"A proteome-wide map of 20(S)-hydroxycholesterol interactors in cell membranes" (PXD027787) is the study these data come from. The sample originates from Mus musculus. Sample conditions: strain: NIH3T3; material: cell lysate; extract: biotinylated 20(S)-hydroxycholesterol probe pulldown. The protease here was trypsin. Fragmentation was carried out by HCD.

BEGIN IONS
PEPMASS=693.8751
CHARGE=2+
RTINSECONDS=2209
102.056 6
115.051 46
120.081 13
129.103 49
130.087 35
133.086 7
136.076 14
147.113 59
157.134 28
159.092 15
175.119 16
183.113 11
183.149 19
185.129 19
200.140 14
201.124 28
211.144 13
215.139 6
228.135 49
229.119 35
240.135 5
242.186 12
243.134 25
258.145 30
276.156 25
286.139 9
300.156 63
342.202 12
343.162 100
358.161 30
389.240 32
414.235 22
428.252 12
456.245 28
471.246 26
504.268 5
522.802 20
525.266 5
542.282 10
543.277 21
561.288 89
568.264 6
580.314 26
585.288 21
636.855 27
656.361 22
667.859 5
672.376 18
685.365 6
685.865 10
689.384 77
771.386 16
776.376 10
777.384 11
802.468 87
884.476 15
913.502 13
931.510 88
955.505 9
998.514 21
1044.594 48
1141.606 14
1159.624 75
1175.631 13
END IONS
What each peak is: 147.113: y1 | 276.156: y2 | 389.240: y3 | 504.268: y4 | 561.288: y5 | 689.384: y6 | 802.468: y7 | 931.510: y8 | 1044.594: y9 | 522.802: y9^2+ | 1159.624: y10 | 580.314: y10^2+ | 636.855: y11^2+ | 115.051: b1 | 228.135: b2 | 343.162: b3 | 456.245: b4 | 585.288: b5 | 998.514: b9 | 129.103: y1-18 | 130.087: y1-17 | 258.145: y2-18 | 543.277: y5-18 | 913.502: y8-18 | 1141.606: y10-18 | 200.140: a2 | 428.252: a4 | 685.365: precursor-17^2+ | 201.124: internal LD-28 | 215.139: internal LE-28 | 229.119: internal LD | 242.186: internal LK | 243.134: internal LE | 286.139: internal GDI | 342.202: internal LDL | 358.161: internal DLE | 414.235: internal LKGD | 471.246: internal LDLE | 102.056: E immonium | 685.865: precursor-17^2+ 13C
Peptide call: (carb)-ALDLELKGDIEK
Confidence in the match: high
Theoretical neutral mass: 1385.7402 Da | Mass error: -3.3 ppm | From protein: Annexin A1 (Anxa1, P10107) | Taxon: Mus musculus | Residues whose order the peaks leave open: none